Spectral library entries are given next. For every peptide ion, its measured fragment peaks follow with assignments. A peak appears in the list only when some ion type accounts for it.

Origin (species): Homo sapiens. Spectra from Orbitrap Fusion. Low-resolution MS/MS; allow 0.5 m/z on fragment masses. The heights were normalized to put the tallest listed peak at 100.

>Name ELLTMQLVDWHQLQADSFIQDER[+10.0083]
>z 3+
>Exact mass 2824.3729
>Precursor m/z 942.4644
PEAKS
185.11 (Intensität 22.3) y1
215.16 (Intensität 100.0) a2 or y3^2
225.09 (Intensität 18.3) b2-H2O
243.09 (Intensität 66.8) b2
314.16 (Intensität 64.7) y2
356.16 (Intensität 17.3) b3
439.22 (Intensität 49.7) b4-H2O
457.23 (Intensität 18.4) b4
557.26 (Intensität 18.5) y4
798.70 (Intensität 23.4) y13^2
892.07 (Intensität 29.5) y14^2
904.40 (Intensität 56.2) y7
905.40 (Intensität 25.4) y7 isotope
949.73 (Intensität 25.0) y15^2
1019.46 (Intensität 31.3) y8
1020.42 (Intensität 19.6) y8 isotope
1055.71 (Intensität 32.7) y17^2
1090.46 (Intensität 44.9) y9
1091.42 (Intensität 29.9) y9 isotope
1110.74 (Intensität 29.3) y18-H2O^2
1201.52 (Intensität 15.9) y10-NH3
1218.50 (Intensität 42.9) y10
1219.51 (Intensität 27.7) y10 isotope
1235.81 (Intensität 29.7) y20^2
1331.58 (Intensität 49.7) y11
1332.55 (Intensität 34.8) y11 isotope
1459.64 (Intensität 40.9) y12
1460.62 (Intensität 28.6) y12 isotope
1596.69 (Intensität 16.6) y13
Reliability: very strong, 99%

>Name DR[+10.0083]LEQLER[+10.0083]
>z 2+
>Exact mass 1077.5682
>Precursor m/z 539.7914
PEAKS
167.07 (Intensität 13.5) y1-H2O
185.11 (Intensität 59.0) y1
264.09 (Intensität 14.4) b2-H2O
278.08 (Intensität 6.1) y4^2
282.18 (Intensität 7.3) b2
314.20 (Intensität 6.1) y2
377.15 (Intensität 5.5) b3-H2O
427.28 (Intensität 12.7) y3
473.37 (Intensität 15.8) y7-H2O^2
482.40 (Intensität 100.0) y7^2
506.33 (Intensität 5.6) b4-H2O
524.28 (Intensität 11.4) b4
531.04 (Intensität 28.2) precursor-H2O^2
537.28 (Intensität 5.6) y4-H2O
555.29 (Intensität 13.6) y4
652.31 (Intensität 15.4) b5
653.21 (Intensität 6.2) b5 isotope
684.33 (Intensität 18.3) y5
685.32 (Intensität 8.2) y5 isotope
737.37 (Intensität 8.9) a6
765.39 (Intensität 9.9) b6
779.43 (Intensität 6.1) y6-H2O
797.43 (Intensität 22.3) y6
798.41 (Intensität 12.7) y6 isotope
866.44 (Intensität 10.9) a7
894.41 (Intensität 14.8) b7
895.37 (Intensität 10.5) b7 isotope
Reliability: very strong, 99%

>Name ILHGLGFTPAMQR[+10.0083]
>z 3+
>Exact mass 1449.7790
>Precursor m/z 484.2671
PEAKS
167.13 (Intensität 6.7) y1-H2O
185.10 (Intensität 25.3) y1
199.15 (Intensität 6.0) a2
295.23 (Intensität 11.3) y2-H2O
306.82 (Intensität 40.6) y5^2
313.20 (Intensität 8.7) y2
336.16 (Intensität 6.9) a3
364.25 (Intensität 15.6) b3
421.27 (Intensität 10.6) b4
444.22 (Intensität 32.4) y3
445.20 (Intensität 7.5) y3 isotope
506.30 (Intensität 7.5) a5
515.28 (Intensität 65.3) y4
516.26 (Intensität 13.8) y4 isotope
534.38 (Intensität 6.0) b5
591.36 (Intensität 16.0) b6
592.31 (Intensität 6.4) b6 isotope
594.26 (Intensität 7.9) y5-H2O
612.31 (Intensität 100.0) y5
613.29 (Intensität 28.4) y5 isotope
625.32 (Intensität 9.3) b12-NH3^2 or b12-H2O^2
738.39 (Intensität 12.1) b7
739.41 (Intensität 5.7) b7 isotope
Reliability: very strong, 99%

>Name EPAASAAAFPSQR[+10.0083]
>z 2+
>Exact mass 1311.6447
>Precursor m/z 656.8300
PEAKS
185.11 (Intensität 34.9) y1
199.07 (Intensität 20.6) a2
209.06 (Intensität 16.8) b2-H2O
227.05 (Intensität 23.1) b2
351.17 (Intensität 45.9) b4-H2O
438.20 (Intensität 37.6) b5-H2O
497.27 (Intensität 75.6) y4
644.41 (Intensität 62.4) y5
715.40 (Intensität 77.4) y6
716.36 (Intensität 24.9) y6 isotope
786.46 (Intensität 93.3) y7
787.51 (Intensität 37.6) y7 isotope
857.44 (Intensität 76.9) y8
858.42 (Intensität 32.5) y8 isotope
944.48 (Intensität 100.0) y9
945.43 (Intensität 51.1) y9 isotope
1015.54 (Intensität 35.7) y10
1016.51 (Intensität 16.7) y10 isotope
1086.58 (Intensität 32.8) y11
Reliability: very strong, 99%

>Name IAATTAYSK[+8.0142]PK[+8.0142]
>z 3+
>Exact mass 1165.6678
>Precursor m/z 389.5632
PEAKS
136.15 (Intensität 39.4) imm(Y)
137.16 (Intensität 100.0) y1-H2O
155.11 (Intensität 31.3) y1
157.05 (Intensität 27.9) a2
185.12 (Intensität 39.6) b2
234.17 (Intensität 43.9) y2-H2O
252.18 (Intensität 51.8) y2
256.11 (Intensität 14.1) b3 or b6-H2O^2
475.36 (Intensität 15.9) y4
638.38 (Intensität 20.3) y5
709.40 (Intensität 17.9) y6
Reliability: very strong, 99%